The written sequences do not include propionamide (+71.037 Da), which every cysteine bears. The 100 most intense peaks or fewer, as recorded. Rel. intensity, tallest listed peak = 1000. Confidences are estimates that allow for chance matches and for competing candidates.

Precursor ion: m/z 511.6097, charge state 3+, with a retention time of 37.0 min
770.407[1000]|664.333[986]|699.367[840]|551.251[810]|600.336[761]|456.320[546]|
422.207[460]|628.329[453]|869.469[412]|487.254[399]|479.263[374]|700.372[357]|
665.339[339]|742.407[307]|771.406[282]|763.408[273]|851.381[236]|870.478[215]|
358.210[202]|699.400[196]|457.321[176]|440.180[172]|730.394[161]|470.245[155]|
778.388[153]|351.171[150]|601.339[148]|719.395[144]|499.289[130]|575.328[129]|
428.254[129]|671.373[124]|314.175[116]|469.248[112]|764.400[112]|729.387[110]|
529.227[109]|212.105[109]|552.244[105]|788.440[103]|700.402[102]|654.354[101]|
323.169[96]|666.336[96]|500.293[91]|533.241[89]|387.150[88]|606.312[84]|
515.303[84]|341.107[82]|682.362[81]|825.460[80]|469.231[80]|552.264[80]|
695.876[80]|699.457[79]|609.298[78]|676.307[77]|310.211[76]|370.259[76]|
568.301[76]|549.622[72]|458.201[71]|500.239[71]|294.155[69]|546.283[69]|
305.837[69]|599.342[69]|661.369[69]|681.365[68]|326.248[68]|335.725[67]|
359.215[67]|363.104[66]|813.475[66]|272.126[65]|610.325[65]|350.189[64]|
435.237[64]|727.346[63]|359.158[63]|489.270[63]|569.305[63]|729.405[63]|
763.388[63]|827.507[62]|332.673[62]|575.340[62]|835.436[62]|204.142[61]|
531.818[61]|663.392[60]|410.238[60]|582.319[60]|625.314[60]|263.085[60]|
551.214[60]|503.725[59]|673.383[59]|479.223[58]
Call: KIGEAEAAVIEAM(+15.99)GK
Match confidence: high
Monoisotopic mass: 1531.7916 Da
Mass error: +10.2 ppm
Bonds covered: 9 of 14
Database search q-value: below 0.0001
Taxon: Homo sapiens
Residues the ladder does not order: K1-E4, M13-K15
Explained peaks:
351.171  y3 +M(+15.99)GK
422.207  y4 +A
551.251  y5 +E
664.333  y6 +I
332.673  y6++
763.408  y7 +V
428.254  b4
499.289  b5 +A
628.329  b6 +E
699.367  b7 +A
350.189  b7++
770.407  b8 +A
869.469  b9 +V
435.237  b9++
358.210  y4-CH4SO
487.254  y5-CH4SO
533.241  y5-H2O
609.298  y12-NH3++
410.238  b4-H2O
610.325  b6-H2O
681.365  b7-H2O
600.336  a6
671.373  a7
742.407  a8
272.126  internal AEA
314.175  internal IEA
387.150  internal GEAE
359.215  y4-CH4SO iso1
500.293  b5 iso1
601.339  a6 iso1
665.339  y6 iso1
700.372  b7 iso1
771.406  b8 iso1
870.478  b9 iso1

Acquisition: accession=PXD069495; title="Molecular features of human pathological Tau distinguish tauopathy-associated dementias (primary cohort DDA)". Source organism: Homo sapiens. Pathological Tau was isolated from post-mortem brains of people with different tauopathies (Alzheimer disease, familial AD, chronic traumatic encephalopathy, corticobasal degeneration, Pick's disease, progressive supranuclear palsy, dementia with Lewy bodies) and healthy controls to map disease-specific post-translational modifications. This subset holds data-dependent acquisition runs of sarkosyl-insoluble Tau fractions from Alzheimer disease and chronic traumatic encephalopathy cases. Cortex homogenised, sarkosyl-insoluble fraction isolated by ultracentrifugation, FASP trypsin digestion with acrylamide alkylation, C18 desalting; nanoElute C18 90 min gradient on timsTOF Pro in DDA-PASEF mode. The sample: material: cerebral cortex; clinical group: Alzheimer disease; extract: sarkosyl-insoluble fraction. For digestion, trypsin was used. Acquired on timsTOF Pro.